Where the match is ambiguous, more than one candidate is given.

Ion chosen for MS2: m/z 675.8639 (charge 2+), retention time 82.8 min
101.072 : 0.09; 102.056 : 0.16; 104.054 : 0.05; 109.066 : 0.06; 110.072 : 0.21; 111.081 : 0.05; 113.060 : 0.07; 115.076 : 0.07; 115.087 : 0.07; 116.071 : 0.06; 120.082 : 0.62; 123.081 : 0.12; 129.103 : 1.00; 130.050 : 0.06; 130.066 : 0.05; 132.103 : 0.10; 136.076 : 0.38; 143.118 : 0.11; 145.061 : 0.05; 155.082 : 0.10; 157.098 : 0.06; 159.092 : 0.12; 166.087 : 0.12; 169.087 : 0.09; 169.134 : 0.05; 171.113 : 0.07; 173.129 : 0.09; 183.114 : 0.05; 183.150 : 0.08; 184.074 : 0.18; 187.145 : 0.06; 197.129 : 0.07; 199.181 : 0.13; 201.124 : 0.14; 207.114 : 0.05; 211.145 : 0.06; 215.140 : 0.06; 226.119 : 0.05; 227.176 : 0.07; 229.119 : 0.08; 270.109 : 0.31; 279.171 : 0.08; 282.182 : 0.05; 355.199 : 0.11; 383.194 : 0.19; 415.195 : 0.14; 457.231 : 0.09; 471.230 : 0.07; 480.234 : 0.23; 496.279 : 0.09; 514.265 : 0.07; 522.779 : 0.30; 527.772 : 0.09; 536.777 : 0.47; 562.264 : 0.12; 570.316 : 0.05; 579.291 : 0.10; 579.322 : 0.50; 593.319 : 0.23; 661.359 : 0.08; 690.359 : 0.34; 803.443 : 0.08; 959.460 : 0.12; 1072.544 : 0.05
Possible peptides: {"(ac)-TRDFKPGDLIF": 0.99}
Monoisotopic mass: 1349.6980 Da; Mass error: +11.3 ppm; Intensity explained: 38%; Observed mass: 1349.713 Da; Residues whose order the peaks leave open: T1-D3, P6-D8
Fragment matches:
101.072 : 0.09 (?); 102.056 : 0.16 (?); 104.054 : 0.05 (?); 109.066 : 0.06 (?); 110.072 : 0.21 (?); 111.081 : 0.05 (?); 113.060 : 0.07 (?); 115.076 : 0.07 (?); 115.087 : 0.07 (?); 116.071 : 0.06 (a1); 120.082 : 0.62 (imm. F); 123.081 : 0.12 (?); 129.103 : 1.00 (?); 130.050 : 0.06 (?); 130.066 : 0.05 (?); 132.103 : 0.10 (?); 136.076 : 0.38 (?); 143.118 : 0.11 (?); 145.061 : 0.05 (?); 155.082 : 0.10 (?); 157.098 : 0.06 (?); 159.092 : 0.12 (?); 166.087 : 0.12 (y1); 169.087 : 0.09 (?); 169.134 : 0.05 (?); 171.113 : 0.07 (?); 173.129 : 0.09 (?); 183.114 : 0.05 (?); 183.150 : 0.08 (?); 184.074 : 0.18 (?); 187.145 : 0.06 (?); 197.129 : 0.07 (?); 199.181 : 0.13 (?); 201.124 : 0.14 (?); 207.114 : 0.05 (?); 211.145 : 0.06 (?); 215.140 : 0.06 (?); 226.119 : 0.05 (?); 227.176 : 0.07 (?); 229.119 : 0.08 (?); 270.109 : 0.31 (int. PGD); 279.171 : 0.08 (y2); 282.182 : 0.05 (?); 355.199 : 0.11 (?); 383.194 : 0.19 (int. PGDL); 415.195 : 0.14 (b3); 457.231 : 0.09 (?); 471.230 : 0.07 (b8-H2O++); 480.234 : 0.23 (b8++); 496.279 : 0.09 (int. PGDLI); 514.265 : 0.07 (?); 522.779 : 0.30 (?); 527.772 : 0.09 (b9-H2O++); 536.777 : 0.47 (b9++); 562.264 : 0.12 (b4); 570.316 : 0.05 (?); 579.291 : 0.10 (?); 579.322 : 0.50 (?); 593.319 : 0.23 (b10++); 661.359 : 0.08 (y6); 690.359 : 0.34 (b5); 803.443 : 0.08 (?); 959.460 : 0.12 (b8); 1072.544 : 0.05 (b9)

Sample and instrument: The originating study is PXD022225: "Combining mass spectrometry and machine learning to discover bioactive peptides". Sampled organism(s): Mus musculus. The spectra come from peptides that were not subjected to protease digestion. Tandem mass spectra were obtained by HCD.